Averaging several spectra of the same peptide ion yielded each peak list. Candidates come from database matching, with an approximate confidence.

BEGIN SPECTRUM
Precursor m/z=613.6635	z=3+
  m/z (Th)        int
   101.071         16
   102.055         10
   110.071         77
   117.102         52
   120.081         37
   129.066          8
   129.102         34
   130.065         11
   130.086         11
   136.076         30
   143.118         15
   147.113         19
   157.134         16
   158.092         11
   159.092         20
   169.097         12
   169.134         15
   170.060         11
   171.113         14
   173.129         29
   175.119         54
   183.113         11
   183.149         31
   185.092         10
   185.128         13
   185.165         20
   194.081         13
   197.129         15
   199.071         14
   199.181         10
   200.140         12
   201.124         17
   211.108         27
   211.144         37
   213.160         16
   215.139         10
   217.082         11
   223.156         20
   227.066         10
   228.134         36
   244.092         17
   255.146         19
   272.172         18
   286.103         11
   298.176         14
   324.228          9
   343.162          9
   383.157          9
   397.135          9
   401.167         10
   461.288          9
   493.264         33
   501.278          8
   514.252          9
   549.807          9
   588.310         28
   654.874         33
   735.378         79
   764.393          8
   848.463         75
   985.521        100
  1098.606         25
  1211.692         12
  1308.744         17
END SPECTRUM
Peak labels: 175.119 is y1 | 272.172 is y2 | 501.278 is y4 | 588.310 is y5 | 735.378 is y6 | 848.463 is y7 | 985.521 is y8 | 493.264 is y8²⁺ | 1098.606 is y9 | 549.807 is y9²⁺ | 1211.692 is y10 | 1308.744 is y11 | 654.874 is y11²⁺ | 228.134 is b2 | 343.162 is b3 | 158.092 is y1-NH3 | 255.146 is y2-NH3 | 211.108 is b2-NH3 | 200.140 is a2 | 183.149 is internal PL-CO | 185.092 is internal SP | 199.071 is internal DT-H2O | 211.144 is internal PL | 217.082 is internal DT | 244.092 is internal QD | 298.176 is internal SPL | 324.228 is internal PLI | 401.167 is internal DTSP | 461.288 is internal PLIH | 101.071 is Q immonium | 110.071 is H immonium | 120.081 is F immonium
Candidate sequences:
1. VQDTSPLIHLFSTQPR, 0.99
Modifications: none
Monoisotopic mass: 1837.9686 Da
Share of listed intensity explained: 64%
Cleavages seen: 12 of 15
Protein: Glc operon transcriptional activator (glcC, P0ACL5)

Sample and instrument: The analysed material came from Escherichia coli. Fragment ions were generated by HCD.